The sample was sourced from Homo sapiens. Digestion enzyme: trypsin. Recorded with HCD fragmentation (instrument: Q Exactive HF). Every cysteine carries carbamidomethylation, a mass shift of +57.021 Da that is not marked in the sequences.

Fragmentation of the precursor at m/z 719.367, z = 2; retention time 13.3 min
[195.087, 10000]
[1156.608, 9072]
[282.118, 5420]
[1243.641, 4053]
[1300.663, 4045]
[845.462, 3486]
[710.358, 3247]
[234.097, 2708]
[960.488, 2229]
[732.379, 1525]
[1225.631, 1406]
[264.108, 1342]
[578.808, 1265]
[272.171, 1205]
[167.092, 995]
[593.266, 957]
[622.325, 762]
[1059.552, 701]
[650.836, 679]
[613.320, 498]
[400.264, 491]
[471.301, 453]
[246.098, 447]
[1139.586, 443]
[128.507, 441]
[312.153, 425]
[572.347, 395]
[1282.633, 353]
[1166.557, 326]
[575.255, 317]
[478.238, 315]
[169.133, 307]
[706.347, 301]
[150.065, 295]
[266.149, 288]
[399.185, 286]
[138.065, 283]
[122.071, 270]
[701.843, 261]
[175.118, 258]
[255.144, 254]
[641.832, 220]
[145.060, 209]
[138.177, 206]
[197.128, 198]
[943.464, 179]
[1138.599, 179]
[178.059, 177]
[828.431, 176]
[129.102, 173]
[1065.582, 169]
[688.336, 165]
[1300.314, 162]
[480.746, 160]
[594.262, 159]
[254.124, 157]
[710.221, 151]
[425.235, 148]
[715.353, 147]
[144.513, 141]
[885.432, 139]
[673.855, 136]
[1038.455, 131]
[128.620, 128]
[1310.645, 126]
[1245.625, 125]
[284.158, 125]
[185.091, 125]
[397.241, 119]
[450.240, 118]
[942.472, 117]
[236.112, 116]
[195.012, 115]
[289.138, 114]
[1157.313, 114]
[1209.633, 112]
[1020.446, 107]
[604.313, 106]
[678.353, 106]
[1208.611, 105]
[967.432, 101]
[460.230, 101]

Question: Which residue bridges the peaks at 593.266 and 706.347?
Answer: Taking the difference yields 113.081, in agreement with leucine or isoleucine (L/I), residue mass 113.084.

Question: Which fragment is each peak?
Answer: 175.118 -> y1, 272.171 -> y2, 400.264 -> y3, 471.301 -> y4, 572.347 -> y5, 732.379 -> y6, 845.462 -> y7, 960.488 -> y8, 480.746 -> y8^2, 1059.552 -> y9, 1156.608 -> y10, 578.808 -> y10^2, 1243.641 -> y11, 622.325 -> y11^2, 1300.663 -> y12, 650.836 -> y12^2, 195.087 -> b2, 282.118 -> b3, 478.238 -> b5, 593.266 -> b6, 706.347 -> b7, 967.432 -> b9, 1038.455 -> b10, 1166.557 -> b11, 255.144 -> y2-NH3, 715.353 -> y6-NH3, 828.431 -> y7-NH3, 942.472 -> y8-H2O, 943.464 -> y8-NH3, 1138.599 -> y10-H2O, 1139.586 -> y10-NH3, 1225.631 -> y11-H2O, 613.320 -> y11-H2O^2, 641.832 -> y12-H2O^2, 264.108 -> b3-H2O, 460.230 -> b5-H2O, 575.255 -> b6-H2O, 688.336 -> b7-H2O, 1020.446 -> b10-H2O, 167.092 -> a2, 254.124 -> a3, 450.240 -> a5, 678.353 -> a7, 710.358 -> precursor-H2O^2, 145.060 -> GS internal, 169.133 -> PV-CO internal, 185.091 -> SP internal, 197.128 -> PV internal, 266.149 -> SPV-H2O internal, 284.158 -> SPV internal, 312.153 -> PVD internal, 399.185 -> SPVD internal, 425.235 -> PVDI internal

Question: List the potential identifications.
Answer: {"HGSPVDICTAKPR": "confident"}

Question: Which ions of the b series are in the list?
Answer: b2, b3, b5, b6, b7, b9, b10 and b11.

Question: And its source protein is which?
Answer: Antithrombin-III (SERPINC1, P01008), residues 33 to 45.

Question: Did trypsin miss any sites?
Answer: Count: 0.

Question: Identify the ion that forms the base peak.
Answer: At m/z 195.087: b2, corresponding to the first 2 residues (HG), charge 1+.